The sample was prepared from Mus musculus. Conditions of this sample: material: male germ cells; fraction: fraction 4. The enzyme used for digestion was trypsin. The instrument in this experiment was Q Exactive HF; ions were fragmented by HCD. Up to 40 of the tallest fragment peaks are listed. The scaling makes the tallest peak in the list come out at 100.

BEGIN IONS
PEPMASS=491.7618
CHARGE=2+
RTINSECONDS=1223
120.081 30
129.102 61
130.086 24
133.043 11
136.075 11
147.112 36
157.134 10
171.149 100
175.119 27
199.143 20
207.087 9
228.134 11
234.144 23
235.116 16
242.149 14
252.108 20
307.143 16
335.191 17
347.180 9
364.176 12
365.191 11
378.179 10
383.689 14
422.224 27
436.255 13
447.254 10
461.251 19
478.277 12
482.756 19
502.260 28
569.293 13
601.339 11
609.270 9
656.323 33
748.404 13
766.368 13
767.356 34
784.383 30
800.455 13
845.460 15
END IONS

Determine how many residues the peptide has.
Number of residues: 9.

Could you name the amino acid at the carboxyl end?
K, lysine.

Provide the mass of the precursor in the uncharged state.
The calculation (m/z − 1.00728) × 2 returns 981.509 Da.

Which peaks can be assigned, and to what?
- y1, 147.112
- y2, 234.144
- y3, 335.191
- y4, 422.224
- y5, 569.293
- y6, 656.323
- y7, 784.383
- b2, 199.143
- y1-H2O, 129.102
- y1-NH3, 130.086
- y7-H2O, 766.368
- y7-NH3, 767.356
- y7-H2O 2+, 383.689
- a2, 171.149
- precursor-H2O 2+, 482.756
- VQ internal, 228.134
- immonium F, 120.081

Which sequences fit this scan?
#1 VVQSFSTSK, probability 99%

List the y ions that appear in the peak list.
y1, y2, y3, y4, y5, y6 and y7.

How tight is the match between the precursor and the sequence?
Calc. m/z 491.7638, error -4.1 ppm.